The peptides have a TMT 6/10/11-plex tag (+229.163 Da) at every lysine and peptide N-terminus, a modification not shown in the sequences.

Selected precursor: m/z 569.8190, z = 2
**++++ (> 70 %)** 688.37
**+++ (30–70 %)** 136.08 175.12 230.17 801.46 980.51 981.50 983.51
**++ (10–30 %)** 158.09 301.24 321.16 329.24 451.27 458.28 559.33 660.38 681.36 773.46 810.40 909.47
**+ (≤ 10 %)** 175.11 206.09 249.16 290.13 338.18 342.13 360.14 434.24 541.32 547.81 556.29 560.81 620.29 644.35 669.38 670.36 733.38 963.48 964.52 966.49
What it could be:
* VETELYR (prob. 0.99)
Calculated monoisotopic mass: 1137.6233 Da | Precursor error: +0.1 ppm | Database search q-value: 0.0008 | Source protein: beta-mannosidase (beta-Man, Q9VMY5) | Residues: 653-659 | Stretches of unproven order: none
Ions assigned:
175.12: y1 +R
338.18: y2 +Y
451.27: y3 +L
681.36: y5 +TE
810.40: y6 +E
329.24: b1 +V
458.28: b2 +E
559.33: b3 +T
688.37: b4 +E
801.46: b5 +L
964.52: b6 +Y
158.09: y1-17
321.16: y2-17
434.24: y3-17
541.32: b3-18
670.36: b4-18
301.24: a1
660.38: a4
773.46: a5
560.81: p-18^2
342.13: int(ETE-18)
360.14: int(ETE)
136.08: imm Y
230.17: whole tag

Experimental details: The origin of the sample is Drosophila melanogaster. Recorded for this sample: run type: fraction series; strain: w1118; material: thorax (skeletal muscle), male; mixed conditions: age 1 week and 8 weeks; fraction: 7. Proteins were subjected to digestion with trypsin. Spectra were acquired by HCD fragmentation; the instrument was Orbitrap Fusion.